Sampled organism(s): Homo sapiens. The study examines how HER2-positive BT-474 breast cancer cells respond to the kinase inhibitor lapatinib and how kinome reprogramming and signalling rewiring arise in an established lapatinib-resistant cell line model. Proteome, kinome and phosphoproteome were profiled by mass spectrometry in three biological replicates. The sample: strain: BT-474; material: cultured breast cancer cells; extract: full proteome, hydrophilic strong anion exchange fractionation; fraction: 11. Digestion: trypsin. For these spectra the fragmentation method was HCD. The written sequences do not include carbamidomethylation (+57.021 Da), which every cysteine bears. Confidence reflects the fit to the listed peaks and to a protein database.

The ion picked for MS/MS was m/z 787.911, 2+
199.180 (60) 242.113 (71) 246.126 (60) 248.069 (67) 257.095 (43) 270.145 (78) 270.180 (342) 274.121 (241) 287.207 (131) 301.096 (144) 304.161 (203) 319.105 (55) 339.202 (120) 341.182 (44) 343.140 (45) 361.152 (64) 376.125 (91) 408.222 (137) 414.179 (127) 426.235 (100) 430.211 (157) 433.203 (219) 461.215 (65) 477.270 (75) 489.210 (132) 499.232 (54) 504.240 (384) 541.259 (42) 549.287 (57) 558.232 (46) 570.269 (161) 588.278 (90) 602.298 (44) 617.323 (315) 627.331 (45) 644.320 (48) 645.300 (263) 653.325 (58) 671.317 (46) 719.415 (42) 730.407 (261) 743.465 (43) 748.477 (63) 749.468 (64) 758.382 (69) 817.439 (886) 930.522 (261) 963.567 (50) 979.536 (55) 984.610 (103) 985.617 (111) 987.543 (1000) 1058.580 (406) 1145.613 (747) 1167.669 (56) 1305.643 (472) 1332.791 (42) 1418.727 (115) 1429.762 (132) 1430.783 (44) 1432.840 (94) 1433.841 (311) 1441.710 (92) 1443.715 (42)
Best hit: (+43.01)-IICSAGLSLLAEER
Certainty: 99%
Next best: nothing close
PTMs: carbamylation on the N-terminus
Formula: C66H115N19O23S
Source protein: N-terminal Xaa-Pro-Lys N-methyltransferase 1 (NTMT1, Q9BV86)
Residues: 193-206
Measured neutral mass: 1573.807 Da
Residues whose order the peaks leave open: E13-R14
What each peak is: 304.161 = y2 | 433.203 = y3 | 504.240 = y4 | 617.323 = y5 | 730.407 = y6 | 817.439 = y7 | 930.522 = y8 | 987.543 = y9 | 1058.580 = y10 | 1145.613 = y11 | 1305.643 = y12 | 653.325 = y12(2+) | 1418.727 = y13 | 270.180 = b2 | 430.211 = b3 | 588.278 = b5 | 645.300 = b6 | 758.382 = b7 | 644.320 = y12-H2O(2+) | 499.232 = b4-H2O | 570.269 = b5-H2O | 246.126 = int(IC-CO) | 248.069 = int(CS) | 274.121 = int(IC) | 301.096 = int(CSA-H2O) | 319.105 = int(CSA) | 343.140 = int(ICS-H2O) | 361.152 = int(ICS) | 376.125 = int(CSAG)